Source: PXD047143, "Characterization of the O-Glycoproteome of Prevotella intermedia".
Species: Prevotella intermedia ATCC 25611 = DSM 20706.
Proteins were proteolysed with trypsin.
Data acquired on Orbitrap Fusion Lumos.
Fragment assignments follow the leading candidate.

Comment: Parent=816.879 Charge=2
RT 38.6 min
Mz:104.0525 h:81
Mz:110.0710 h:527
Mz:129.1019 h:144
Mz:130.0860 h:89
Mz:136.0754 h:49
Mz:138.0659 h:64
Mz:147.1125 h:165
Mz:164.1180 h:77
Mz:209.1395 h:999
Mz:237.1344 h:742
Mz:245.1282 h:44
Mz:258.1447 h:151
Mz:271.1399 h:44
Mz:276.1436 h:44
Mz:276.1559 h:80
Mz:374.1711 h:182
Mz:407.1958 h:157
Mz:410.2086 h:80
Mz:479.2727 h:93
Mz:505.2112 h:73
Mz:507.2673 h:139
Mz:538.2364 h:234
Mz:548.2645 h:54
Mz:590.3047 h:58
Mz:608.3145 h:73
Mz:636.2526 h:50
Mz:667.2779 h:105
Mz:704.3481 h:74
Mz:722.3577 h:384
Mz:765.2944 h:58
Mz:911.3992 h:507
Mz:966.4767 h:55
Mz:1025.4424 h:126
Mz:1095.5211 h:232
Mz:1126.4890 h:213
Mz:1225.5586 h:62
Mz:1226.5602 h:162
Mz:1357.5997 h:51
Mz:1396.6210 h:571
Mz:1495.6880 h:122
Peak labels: 147.1125 y1 | 276.1559 y2 | 407.1958 y3 | 538.2364 y4 | 667.2779 y5 | 911.3992 y7 | 1025.4424 y8 | 1126.4890 y9 | 1225.5586 y10 | 1396.6210 y12 | 1495.6880 y13 | 237.1344 b2 | 507.2673 b5 | 608.3145 b6 | 722.3577 b7 | 410.2086 b8²⁺ | 966.4767 b9 | 1095.5211 b10 | 548.2645 b10²⁺ | 1226.5602 b11 | 1357.5997 b12 | 129.1019 y1-H2O | 130.0860 y1-NH3 | 258.1447 y2-H2O | 276.1436 b3-H2O | 590.3047 b6-H2O | 704.3481 b7-H2O | 209.1395 a2 | 479.2727 a5 | 245.1282 internal PF | 271.1399 internal VGN | 374.1711 internal PFE | 505.2112 internal PFEM | 636.2526 internal PFEMM | 765.2944 internal PFEMME | 104.0525 immonium M | 110.0710 immonium H
Top hit: HVGNVTNPFEMMEK
Confidence in the match: very strong
Mods: none | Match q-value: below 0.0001 | Protein match: Isoleucine--tRNA ligase (ileS, A0AAD1BKA8) | Protein positions: 782-795 | Species: Prevotella intermedia | Neutral mass: 1631.743 Da | Order not shown by the fragments: G3-N4